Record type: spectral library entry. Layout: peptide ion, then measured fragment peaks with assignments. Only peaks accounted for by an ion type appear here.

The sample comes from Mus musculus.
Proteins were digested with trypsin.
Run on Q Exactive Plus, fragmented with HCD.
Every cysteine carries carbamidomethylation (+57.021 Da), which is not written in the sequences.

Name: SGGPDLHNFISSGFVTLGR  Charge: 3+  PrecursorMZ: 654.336
- 1107.521=10 "b11-H2O"
- 1038.494=12 "b10"
- 1036.568=8 "y10"
- 925.405=38 "b9"
- 923.493=100 "y9"
- 906.470=8 "y9-NH3"
- 905.480=8 "y9-H2O"
- 836.460=43 "y8"
- 778.346=16 "b8"
- 749.429=45 "y7"
- 692.409=24 "y6"
- 664.308=8 "b7"
- 545.340=53 "y5"
- 446.271=68 "y4"
- 345.223=17 "y3"
- 292.128=10 "int(SGF)"
- 274.119=15 "int(SGF-H2O)"
- 251.150=8 "int(LH)"
- 232.139=12 "y2"
- 229.118=10 "int(DL)"
- 215.138=9 "int(TL)"
- 213.086=9 "int(PD)"
- 201.123=22 "int(IS)"
- 197.128=8 "int(TL-H2O)"
- 187.144=8 "int(TL-CO)"
- 183.112=8 "int(IS-H2O)"
- 175.119=30 "y1"
- 173.128=14 "int(IS-CO)"
- 171.113=11 "int(LG)"
- 158.092=9 "y1-NH3"
- 145.060=12 "b2"
- 143.118=11 "int(LG-CO)"
Assignment confidence: 99%

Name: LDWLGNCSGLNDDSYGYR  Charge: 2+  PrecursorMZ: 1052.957
- 1690.729=15 "y15"
- 1577.620=96 "y14"
- 1520.598=28 "y13"
- 1406.561=29 "y12"
- 1246.536=48 "y11"
- 1159.493=42 "y10"
- 1102.490=12 "y9"
- 989.391=30 "y8"
- 875.357=17 "y7"
- 760.323=29 "y6"
- 645.300=49 "y5"
- 558.266=7 "y4"
- 415.197=38 "b3"
- 395.203=16 "y3"
- 302.115=11 "int(DW)"
- 258.145=16 "int(SGL)"
- 229.118=15 "b2"
- 228.134=12 "int(LN)"
- 201.123=15 "a2"
- 175.119=36 "y1"
- 159.091=100 "immonium W"
Assignment confidence: 99%